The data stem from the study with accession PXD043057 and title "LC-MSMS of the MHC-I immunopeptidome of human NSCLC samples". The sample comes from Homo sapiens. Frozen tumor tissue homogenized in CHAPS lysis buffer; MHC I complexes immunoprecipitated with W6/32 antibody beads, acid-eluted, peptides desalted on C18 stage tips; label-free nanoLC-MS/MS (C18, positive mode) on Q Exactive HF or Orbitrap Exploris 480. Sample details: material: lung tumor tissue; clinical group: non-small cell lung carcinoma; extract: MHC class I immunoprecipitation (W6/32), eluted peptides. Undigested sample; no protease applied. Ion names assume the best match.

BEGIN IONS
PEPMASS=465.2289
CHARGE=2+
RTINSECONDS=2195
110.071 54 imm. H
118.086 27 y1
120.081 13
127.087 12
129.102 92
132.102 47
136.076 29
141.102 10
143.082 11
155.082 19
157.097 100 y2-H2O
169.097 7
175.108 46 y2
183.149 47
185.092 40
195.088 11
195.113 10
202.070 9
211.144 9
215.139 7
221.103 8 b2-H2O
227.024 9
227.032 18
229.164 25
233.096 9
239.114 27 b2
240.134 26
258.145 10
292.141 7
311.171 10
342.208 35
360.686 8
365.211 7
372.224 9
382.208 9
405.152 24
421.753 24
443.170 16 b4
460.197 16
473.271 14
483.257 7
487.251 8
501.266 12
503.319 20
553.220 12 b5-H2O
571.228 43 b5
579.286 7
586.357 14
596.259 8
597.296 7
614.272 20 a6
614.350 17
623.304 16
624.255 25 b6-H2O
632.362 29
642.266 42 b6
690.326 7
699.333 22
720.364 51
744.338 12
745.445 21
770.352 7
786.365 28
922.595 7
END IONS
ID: HTTCQALGV
Probability: 99%
PTMs: none
Theoretical neutral mass: 928.4437 Da
Backbone bonds with an ion: 6 of 8
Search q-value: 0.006